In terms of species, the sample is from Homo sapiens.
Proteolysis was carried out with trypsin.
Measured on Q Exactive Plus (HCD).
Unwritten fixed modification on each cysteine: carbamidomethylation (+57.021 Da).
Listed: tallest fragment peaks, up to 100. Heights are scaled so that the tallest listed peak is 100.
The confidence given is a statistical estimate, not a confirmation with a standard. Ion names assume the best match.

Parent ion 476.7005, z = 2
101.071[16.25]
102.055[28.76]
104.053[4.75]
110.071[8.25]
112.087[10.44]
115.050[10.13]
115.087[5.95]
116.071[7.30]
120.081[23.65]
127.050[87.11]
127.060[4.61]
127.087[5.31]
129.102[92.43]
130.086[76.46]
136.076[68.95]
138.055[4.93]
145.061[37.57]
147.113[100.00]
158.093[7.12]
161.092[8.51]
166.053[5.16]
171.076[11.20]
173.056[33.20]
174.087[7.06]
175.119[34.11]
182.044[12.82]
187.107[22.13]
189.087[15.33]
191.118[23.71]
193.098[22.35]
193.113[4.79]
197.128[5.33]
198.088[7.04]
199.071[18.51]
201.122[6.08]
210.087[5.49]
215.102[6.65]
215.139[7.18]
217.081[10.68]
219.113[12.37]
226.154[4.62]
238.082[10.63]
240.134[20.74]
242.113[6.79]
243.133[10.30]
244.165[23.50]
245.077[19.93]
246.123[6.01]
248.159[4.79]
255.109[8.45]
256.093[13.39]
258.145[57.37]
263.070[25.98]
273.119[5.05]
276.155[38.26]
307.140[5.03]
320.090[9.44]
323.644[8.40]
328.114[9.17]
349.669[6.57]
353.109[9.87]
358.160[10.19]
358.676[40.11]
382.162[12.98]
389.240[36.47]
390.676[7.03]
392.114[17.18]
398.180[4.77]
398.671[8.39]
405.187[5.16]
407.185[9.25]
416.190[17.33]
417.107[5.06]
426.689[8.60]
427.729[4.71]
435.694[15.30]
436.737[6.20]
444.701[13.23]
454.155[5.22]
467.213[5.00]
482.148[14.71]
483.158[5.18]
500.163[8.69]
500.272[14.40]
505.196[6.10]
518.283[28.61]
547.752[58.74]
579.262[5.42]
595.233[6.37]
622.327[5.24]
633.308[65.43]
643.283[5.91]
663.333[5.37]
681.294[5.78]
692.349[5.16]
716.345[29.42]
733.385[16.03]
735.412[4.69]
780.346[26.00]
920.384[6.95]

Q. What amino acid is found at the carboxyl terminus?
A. Lysine, written K.

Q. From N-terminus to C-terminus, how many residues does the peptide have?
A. Its length is 8 residues.

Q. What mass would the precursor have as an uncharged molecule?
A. With 1.00728 as the proton mass, (m/z − 1.00728) × 2 = 951.386 Da.

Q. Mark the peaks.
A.
m/z 147.113: y1 +K
m/z 276.155: y2 +E
m/z 389.240: y3 +L
m/z 518.283: y4 +E
m/z 633.308: y5 +D
m/z 780.346: y6 +M[Oxidation]
m/z 390.676: y6^2
m/z 173.056: b2 +GD
m/z 320.090: b3 +M[Oxidation]
m/z 129.102: y1-H2O
m/z 130.086: y1-NH3
m/z 258.145: y2-H2O
m/z 500.272: y4-H2O
m/z 716.345: y6-CH4SO
m/z 358.676: y6-CH4SO^2
m/z 382.162: y6-NH3^2
m/z 256.093: b3-CH4SO
m/z 417.107: b4-H2O
m/z 500.163: b5-CH4SO
m/z 145.061: a2
m/z 444.701: prec-CH4SO^2
m/z 358.160: int(DEL)
m/z 392.114: int(M[Oxidation]DE)
m/z 505.196: int(M[Oxidation]DEL)
m/z 102.055: immonium E
m/z 104.053: immonium M

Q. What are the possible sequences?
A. GDM[Oxidation]DELEK [high]

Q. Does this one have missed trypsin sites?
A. No, none.

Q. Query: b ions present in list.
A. b2 and b3.

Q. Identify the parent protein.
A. Structural maintenance of chromosomes protein 1A (SMC1A, Q14683), residues 331 to 338.